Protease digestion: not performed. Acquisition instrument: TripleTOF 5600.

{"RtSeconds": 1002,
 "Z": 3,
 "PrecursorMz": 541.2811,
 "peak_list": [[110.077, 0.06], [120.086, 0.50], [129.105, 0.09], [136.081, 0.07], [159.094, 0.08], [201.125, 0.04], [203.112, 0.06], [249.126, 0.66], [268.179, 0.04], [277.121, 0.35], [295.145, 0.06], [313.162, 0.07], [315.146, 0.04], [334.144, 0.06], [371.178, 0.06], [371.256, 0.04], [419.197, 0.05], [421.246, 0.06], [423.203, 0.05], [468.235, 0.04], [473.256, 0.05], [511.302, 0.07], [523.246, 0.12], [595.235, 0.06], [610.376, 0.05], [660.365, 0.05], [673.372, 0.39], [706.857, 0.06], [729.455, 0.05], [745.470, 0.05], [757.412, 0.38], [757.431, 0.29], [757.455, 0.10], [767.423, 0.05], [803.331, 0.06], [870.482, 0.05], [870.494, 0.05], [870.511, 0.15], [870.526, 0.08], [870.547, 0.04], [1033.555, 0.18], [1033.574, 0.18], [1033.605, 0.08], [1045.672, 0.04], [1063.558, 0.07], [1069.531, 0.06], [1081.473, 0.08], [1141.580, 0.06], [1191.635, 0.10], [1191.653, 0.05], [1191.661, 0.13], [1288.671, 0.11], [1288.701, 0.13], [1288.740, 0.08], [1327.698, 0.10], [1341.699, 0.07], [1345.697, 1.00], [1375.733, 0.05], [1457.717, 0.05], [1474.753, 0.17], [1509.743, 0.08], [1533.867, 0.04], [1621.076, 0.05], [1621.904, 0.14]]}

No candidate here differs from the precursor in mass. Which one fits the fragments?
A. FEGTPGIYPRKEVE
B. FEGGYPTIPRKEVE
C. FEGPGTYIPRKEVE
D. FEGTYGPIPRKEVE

FEGPGTYIPRKEVE, option C. Compare the matched b and y ions: 10 for A, 10 for B, 12 for C and 10 for D.

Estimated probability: 99%
Fragment ions: 660.365 -> y5, 757.412 -> y6, 870.511 -> y7, 1033.574 -> y8, 1191.635 -> y10, 1288.701 -> y11, 1345.697 -> y12, 673.372 -> y12++, 277.121 -> b2, 334.144 -> b3, 1375.733 -> b12, 1474.753 -> b13, 1327.698 -> y12-H2O, 1457.717 -> b13-NH3, 120.086 -> a1, 249.126 -> a2, 419.197 -> internal-PGTY, 511.302 -> internal-PRKE, 610.376 -> internal-PRKEV